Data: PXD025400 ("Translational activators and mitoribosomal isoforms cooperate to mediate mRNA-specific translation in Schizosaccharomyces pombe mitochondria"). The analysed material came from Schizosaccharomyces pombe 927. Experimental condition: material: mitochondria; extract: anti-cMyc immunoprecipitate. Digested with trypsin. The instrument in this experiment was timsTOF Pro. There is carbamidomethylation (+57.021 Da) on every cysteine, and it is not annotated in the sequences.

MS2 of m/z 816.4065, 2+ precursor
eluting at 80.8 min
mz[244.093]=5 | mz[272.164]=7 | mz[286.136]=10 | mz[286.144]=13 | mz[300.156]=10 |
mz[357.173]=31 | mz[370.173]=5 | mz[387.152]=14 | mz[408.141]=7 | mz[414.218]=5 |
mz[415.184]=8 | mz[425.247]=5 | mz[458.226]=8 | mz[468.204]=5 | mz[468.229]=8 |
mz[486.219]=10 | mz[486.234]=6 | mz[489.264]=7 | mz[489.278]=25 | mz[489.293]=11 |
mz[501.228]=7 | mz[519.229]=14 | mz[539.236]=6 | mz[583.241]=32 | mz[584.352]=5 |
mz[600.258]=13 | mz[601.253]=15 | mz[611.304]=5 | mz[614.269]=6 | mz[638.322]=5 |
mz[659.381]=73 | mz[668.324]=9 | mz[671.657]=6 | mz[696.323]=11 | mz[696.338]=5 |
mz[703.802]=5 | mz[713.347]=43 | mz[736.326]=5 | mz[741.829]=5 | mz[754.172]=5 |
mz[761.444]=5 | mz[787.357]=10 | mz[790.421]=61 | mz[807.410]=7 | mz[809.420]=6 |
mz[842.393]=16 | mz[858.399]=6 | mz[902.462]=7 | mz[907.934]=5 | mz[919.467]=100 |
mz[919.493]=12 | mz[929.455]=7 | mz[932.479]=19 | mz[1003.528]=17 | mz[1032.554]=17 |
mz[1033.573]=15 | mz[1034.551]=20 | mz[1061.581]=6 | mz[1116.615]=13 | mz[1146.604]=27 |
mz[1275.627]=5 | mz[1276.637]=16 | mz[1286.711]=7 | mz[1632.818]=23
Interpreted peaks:
- 244.093: int(EN)
- 286.144: b3
- 300.156: int(VAE)
- 357.173: b4
- 415.184: int(DVAE)
- 458.226: a5
- 468.204: b5-18
- 486.219: b5
- 489.278: y4
- 583.241: b6-17
- 584.352: y5-18
- 600.258: b6
- 638.322: y11^2
- 659.381: y6
- 696.323: b7-17
- 713.347: b7
- 790.421: y7
- 807.410: precursor-18^2
- 842.393: b8
- 919.467: y8
- 1032.554: y9
- 1146.604: y10
- 1275.627: y11
Putative peptide: ADVAENIEMGINSIR (very high, 99%)
Elemental formula: C67H114N20O25S
Calculated monoisotopic mass: 1630.7985 Da
Explained intensity: 59%
Cleavages seen: 8 of 14